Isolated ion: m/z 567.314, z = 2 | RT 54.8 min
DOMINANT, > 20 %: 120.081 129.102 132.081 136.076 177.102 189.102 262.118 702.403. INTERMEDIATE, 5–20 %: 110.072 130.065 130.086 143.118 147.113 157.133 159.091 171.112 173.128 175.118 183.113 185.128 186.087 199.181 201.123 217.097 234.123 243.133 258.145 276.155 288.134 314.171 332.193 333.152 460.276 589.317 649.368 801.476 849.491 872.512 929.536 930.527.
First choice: (cam)-FGAVLEALEK, probability 85%
Chemical formula: C52H84N12O16; Monoisotopic mass: 1132.6128 Da; Matched intensity: 67%; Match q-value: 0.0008; From protein: Coiled-coil and C2 domain-containing protein 1B (CC2D1B, Q5T0F9)
Explained peaks: immonium F 120.081, y1-18 129.102, y1-17 130.086, int(AV-28) 143.118, y1 147.113, int(AL-28) 157.133, int(AV) 171.112, a1 177.102, int(AL) 185.128, a2 234.123, int(LE) 243.133, y2-18 258.145, b2 262.118, y2 276.155, int(LEA) 314.171, b3 333.152, y4 460.276, y5 589.317, y6 702.403, y7 801.476, y8 872.512, y9 929.536

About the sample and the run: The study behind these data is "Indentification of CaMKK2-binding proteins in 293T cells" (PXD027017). Sample organism: Homo sapiens. Sample conditions: strain: HEK293T; material: cells; genotype: Flag empty vector; treatment: pull-down control (Flag empty vector); extract: anti-Flag immunoprecipitate. The digest was prepared with trypsin. The measurements used Q Exactive as the mass spectrometer and HCD for fragmentation.